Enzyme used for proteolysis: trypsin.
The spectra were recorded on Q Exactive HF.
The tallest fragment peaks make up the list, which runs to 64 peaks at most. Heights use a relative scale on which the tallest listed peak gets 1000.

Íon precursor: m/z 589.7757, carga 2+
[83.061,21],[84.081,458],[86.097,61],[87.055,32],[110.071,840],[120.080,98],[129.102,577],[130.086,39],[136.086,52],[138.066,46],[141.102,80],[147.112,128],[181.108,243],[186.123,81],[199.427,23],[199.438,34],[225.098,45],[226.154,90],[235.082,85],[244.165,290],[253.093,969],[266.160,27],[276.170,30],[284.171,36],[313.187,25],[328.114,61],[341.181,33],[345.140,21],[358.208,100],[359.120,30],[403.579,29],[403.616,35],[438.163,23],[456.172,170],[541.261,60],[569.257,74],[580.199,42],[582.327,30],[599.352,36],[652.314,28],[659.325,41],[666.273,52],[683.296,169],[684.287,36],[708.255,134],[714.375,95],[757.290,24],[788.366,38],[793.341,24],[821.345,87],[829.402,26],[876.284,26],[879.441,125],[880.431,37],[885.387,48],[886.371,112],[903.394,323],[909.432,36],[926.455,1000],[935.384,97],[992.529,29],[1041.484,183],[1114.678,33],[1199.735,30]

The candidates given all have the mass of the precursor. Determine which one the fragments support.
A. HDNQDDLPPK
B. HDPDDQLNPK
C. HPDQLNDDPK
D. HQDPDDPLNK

HDPDDQLNPK (B). b and y ions matched in the spectrum: 6 for A, 13 for B, 5 for C and 3 for D.

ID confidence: 99%
Peak identities: imm K-NH3 84.081; imm L/I 86.097; imm N 87.055; imm H 110.071; y1-H2O 129.102; y1-NH3 130.086; y1 147.112; a2 225.098; y2-H2O 226.154; b2-H2O 235.082; y2 244.165; b2 253.093; internal-DPD 328.114; y3-NH3 341.181; y3 358.208; internal-DDQ 359.120; internal-PDDQ 456.172; internal-PDDQL 569.257; b5 580.199; y5-NH3 582.327; y5 599.352; internal-PDDQLN 683.296; b6 708.255; y6 714.375; a7 793.341; b7 821.345; y7 829.402; y8-NH3 909.432; y8 926.455; b8 935.384; y9 1041.484